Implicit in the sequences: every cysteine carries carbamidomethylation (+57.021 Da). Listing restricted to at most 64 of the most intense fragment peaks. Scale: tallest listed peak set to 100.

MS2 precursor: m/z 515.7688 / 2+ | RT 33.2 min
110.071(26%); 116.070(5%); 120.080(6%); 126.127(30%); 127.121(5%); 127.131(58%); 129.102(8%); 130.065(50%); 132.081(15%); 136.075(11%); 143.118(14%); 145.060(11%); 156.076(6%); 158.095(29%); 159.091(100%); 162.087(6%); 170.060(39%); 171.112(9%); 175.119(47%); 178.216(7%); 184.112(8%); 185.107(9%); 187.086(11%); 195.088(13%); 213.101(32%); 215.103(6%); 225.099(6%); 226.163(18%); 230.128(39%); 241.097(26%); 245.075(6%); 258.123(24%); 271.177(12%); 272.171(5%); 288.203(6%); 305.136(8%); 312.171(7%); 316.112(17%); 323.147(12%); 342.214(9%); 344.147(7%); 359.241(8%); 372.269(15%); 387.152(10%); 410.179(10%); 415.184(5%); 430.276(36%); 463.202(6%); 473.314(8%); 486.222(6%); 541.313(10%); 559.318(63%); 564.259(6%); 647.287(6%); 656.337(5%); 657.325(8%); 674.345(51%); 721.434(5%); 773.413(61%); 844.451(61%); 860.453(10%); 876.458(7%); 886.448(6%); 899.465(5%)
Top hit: WAVDEAALR, very strong
Mods: none
Error: -1.3 ppm
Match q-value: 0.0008
Protein match: Universal stress protein (KCV87_10605, A0AA45LA35)
Observed mass: 1029.523 Da
Fragment matches:
143.12	internal AV-CO
159.09	Imm-W
171.11	internal AV
175.12	y1+
215.10	internal VD
230.13	a2+
245.08	internal DE
258.12	b2+
271.18	y2-NH3+
288.20	y2+
316.11	internal DEA
342.21	y3-NH3+
344.15	internal VDE
359.24	y3+
387.15	internal DEAA
415.18	internal AVDE
430.28	y4+
541.31	y5-H2O+
559.32	y5+
656.34	y6-H2O+
657.33	y6-NH3+
674.35	y6+
773.41	y7+
844.45	y8+

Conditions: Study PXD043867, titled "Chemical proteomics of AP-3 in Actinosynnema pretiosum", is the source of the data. Species sampled: Actinosynnema pretiosum. The sample: strain: ATCC 31280; material: mycelium cell lysate; genotype: wild type; extract: photoaffinity probe pull-down, streptavidin enrichment; tmt mix: dead-YNE control probe (126) and QG-YNE AP-3 probe (127). enzyme=trypsin. The peptide ions were fragmented by HCD; the mass spectrometer was Orbitrap Fusion Lumos.